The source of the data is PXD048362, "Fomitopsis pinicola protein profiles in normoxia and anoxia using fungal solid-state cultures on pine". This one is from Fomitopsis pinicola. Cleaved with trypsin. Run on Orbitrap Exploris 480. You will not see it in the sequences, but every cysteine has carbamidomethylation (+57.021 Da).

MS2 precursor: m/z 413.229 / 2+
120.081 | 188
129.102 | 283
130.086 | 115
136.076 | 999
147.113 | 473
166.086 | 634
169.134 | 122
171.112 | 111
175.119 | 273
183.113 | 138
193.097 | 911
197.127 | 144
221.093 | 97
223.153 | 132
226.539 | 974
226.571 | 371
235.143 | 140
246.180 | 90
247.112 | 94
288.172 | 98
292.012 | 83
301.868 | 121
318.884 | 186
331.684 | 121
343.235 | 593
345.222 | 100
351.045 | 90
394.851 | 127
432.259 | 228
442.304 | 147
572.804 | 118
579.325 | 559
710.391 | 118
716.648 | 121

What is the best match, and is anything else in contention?
GYYVPVK
Estimated confidence: 98%
Also possible: none

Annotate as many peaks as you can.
[(129.102, "y1-H2O"), (130.086, "y1-NH3"), (136.076, "immonium Y"), (147.113, "y1"), (193.097, "a2"), (221.093, "b2"), (246.180, "y2"), (343.235, "y3"), (442.304, "y4")]

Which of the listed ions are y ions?
y1, y2, y3 and y4.

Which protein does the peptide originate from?
Pre-mRNA-splicing factor RSE1 (DAEQUDRAFT_770201, A0A165L1G2, Daedalea quercina), residues 1160 to 1166; the same sequence is also encoded elsewhere (other genes: 1).

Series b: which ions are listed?
b2.

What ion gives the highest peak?
Peak at m/z 136.076, assigned immonium Y: the immonium ion of tyrosine.